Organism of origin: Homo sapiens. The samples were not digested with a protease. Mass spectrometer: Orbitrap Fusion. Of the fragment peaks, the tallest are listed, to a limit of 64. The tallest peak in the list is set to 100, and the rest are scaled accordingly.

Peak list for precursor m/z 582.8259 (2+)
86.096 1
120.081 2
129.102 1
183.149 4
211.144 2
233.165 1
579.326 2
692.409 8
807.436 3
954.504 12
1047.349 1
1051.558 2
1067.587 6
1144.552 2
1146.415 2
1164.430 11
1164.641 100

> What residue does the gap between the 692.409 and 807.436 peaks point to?
Peak-to-peak difference 115.027; matches aspartate (D), residue mass 115.027.

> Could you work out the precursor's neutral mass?
1163.637 Da, obtained as 2 × (m/z − 1.00728).

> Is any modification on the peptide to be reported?
No, there is none to report.

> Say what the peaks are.
y(5)+ 692.409, y(6)+ 807.436, y(7)+ 954.504, y(8)+ 1067.587, b(2)+ 211.144, a(2)+ 183.149, p+ 1164.641, Imm-L/I 86.096, Imm-F 120.081

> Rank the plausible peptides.
PLFDKRFEI 0.99

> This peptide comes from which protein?
Nucleosome assembly protein 1-like 1 (NAP1L1, P55209), residues 112 to 120.

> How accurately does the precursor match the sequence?
The deviation from the calculated m/z of 582.8242 is +2.9 ppm.